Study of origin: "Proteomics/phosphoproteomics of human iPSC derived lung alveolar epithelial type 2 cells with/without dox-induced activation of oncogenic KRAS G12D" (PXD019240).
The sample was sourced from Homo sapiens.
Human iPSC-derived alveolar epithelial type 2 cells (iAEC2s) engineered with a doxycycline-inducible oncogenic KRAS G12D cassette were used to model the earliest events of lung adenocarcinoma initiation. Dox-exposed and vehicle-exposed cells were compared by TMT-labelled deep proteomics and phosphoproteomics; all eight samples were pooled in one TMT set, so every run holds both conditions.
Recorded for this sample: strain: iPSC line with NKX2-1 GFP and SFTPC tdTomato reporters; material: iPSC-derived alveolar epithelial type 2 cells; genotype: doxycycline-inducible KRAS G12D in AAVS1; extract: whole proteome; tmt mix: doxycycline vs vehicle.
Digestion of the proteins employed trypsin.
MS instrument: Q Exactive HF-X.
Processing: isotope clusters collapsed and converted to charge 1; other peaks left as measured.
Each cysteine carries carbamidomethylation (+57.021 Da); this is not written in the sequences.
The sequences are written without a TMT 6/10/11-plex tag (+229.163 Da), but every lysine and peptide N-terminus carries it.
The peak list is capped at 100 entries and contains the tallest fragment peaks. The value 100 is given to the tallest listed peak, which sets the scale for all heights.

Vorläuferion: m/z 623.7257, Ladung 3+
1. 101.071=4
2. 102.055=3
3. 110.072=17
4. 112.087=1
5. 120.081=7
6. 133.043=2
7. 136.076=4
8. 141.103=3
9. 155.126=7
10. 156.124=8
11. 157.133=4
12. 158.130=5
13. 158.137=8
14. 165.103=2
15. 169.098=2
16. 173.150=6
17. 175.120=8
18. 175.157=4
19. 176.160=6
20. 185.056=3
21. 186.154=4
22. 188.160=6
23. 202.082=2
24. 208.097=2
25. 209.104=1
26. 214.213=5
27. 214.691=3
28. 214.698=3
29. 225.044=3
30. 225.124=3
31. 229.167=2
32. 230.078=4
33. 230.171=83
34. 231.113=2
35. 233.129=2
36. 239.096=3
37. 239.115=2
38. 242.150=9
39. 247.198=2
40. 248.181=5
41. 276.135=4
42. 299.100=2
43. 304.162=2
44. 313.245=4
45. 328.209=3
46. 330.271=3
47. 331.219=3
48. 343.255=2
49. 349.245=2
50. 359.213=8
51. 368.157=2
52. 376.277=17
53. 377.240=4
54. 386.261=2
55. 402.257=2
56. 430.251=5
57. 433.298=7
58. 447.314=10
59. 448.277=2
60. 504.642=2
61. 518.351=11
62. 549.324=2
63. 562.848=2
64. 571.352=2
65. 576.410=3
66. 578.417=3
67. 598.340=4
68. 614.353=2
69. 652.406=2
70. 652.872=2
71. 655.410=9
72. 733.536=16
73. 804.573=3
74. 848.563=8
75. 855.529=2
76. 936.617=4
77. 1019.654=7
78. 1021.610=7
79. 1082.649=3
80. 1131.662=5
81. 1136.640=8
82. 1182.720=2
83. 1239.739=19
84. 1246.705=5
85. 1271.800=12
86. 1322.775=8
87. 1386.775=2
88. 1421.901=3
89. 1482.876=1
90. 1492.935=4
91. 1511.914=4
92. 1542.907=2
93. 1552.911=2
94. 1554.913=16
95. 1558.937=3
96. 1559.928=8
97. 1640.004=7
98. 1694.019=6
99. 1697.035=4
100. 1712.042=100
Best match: FATKDDKK [fairly confident]
Molecular formula: C74[13C]16H149N15[15N]4O22 | Intensity explained: 25% | Bond coverage: 6 of 7 | Precursor neutral mass: 1868.155 Da | Order taken from the database: K4-D5
Fragment matches: 120.081 (F immonium); 230.171 (intact tag); 349.245 (a1); 376.277 (y1); 377.240 (b1); 448.277 (b2); 549.324 (b3); 733.536 (y2); 848.563 (y3); 1021.610 (b5); 1136.640 (b6); 1421.901 (y6); 1492.935 (y7)